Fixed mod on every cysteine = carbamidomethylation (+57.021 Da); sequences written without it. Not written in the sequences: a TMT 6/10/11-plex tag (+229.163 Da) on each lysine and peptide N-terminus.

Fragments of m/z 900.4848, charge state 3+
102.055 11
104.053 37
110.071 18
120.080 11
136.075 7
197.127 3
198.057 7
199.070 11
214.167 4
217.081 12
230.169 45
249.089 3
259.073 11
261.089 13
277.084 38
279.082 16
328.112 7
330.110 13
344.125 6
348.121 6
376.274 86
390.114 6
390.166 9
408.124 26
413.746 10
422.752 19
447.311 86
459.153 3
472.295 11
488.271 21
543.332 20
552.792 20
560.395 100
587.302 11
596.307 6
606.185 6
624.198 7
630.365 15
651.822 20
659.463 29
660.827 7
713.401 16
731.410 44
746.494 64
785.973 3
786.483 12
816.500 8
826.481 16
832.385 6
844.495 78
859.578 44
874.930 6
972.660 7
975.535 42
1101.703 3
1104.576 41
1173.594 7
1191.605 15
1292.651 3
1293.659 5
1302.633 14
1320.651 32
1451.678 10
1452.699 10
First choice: EIASTLMESEMM[+15.9949]EILSVLAK
Match probability: 0.85
Close rivals: EIASTLMESEM[+15.9949]MEILSVLAK (confidence 0.15)
Elemental formula: C111[13C]8H205N23[15N]2O38S3
Mass error: +2.9 ppm
Explained intensity: 82%
Order taken from the database: E1-I2
Marked peaks (top candidate): immonium E at 102.055, immonium M at 104.053, int ES-H2O at 199.070, int ES at 217.081, cleaved tag at 230.169, int M[+15.9949]E-CO at 249.089, int M[+15.9949]E-H2O at 259.073, int ME at 261.089, int M[+15.9949]E at 277.084, int MM[+15.9949] at 279.082, int MES-H2O at 330.110, int MES at 348.121, y1 at 376.274, int EMM[+15.9949]-H2O at 390.114, int M[+15.9949]EI at 390.166, int EMM[+15.9949] at 408.124, y2 at 447.311, b2 at 472.295, b3 at 543.332, y3 at 560.395, b4 at 630.365, y4 at 659.463, b5-H2O at 713.401, b5 at 731.410, y5 at 746.494, a6 at 816.500, b6-H2O at 826.481, b6 at 844.495, y6 at 859.578, y7 at 972.660, b7 at 975.535, y8 at 1101.703, b8 at 1104.576, b9-H2O at 1173.594, b9 at 1191.605, a10 at 1292.651, b10-H2O at 1302.633, b10 at 1320.651, b11 at 1451.678

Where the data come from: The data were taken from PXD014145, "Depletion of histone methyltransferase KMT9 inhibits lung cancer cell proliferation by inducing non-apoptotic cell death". Sample species: Homo sapiens. Cells lysed in RapiGest/HEPES, reduced (DTT), alkylated (iodoacetamide), two-step trypsin digestion, iST desalting, TMT-10plex labelling, high-pH reversed-phase fractionation; nanoLC C18 on Q Exactive Plus, DDA top-10. The enzyme used for digestion was trypsin. Fragmented by HCD.